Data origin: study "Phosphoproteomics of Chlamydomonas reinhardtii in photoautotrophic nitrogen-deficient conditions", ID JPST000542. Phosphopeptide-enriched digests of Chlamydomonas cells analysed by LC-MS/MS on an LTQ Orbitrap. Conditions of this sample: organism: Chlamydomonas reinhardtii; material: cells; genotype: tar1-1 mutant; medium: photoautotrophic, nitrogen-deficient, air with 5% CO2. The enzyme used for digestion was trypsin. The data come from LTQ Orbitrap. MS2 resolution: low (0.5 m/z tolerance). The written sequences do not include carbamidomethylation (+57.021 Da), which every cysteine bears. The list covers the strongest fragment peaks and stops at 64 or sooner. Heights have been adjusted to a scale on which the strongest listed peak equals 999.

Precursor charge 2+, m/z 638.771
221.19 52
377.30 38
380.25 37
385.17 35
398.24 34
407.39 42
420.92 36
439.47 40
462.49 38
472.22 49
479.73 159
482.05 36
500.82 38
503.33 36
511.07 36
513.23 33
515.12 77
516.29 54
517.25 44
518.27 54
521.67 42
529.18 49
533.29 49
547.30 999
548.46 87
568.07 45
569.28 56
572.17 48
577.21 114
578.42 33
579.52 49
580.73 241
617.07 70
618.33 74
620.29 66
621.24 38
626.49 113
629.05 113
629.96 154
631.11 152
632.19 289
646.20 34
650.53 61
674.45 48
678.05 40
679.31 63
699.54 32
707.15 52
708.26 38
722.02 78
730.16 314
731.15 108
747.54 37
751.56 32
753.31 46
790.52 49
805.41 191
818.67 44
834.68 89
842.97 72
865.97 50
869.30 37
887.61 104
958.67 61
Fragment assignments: 547.30 -> y5 | 221.19 -> b2 +GY | 730.16 -> b7 | 887.61 -> y9-H3PO4 | 479.73 -> y10-H3PO4++ | 533.29 -> b6-H3PO4 | 632.19 -> b7-H3PO4 | 629.96 -> p-H2O++ | 548.46 -> y5 isotope | 731.15 -> b7 isotope
Best hit: GYAS[+79.9663]GDVPGFAR
Match probability: 0.99
Mods: phosphorylation on S4 | Chemical formula: C53H78N15O20P | Theoretical neutral mass: 1275.5285 Da | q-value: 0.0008 | Residues whose order the peaks leave open: G1-Y2, A3-V7, P8-R12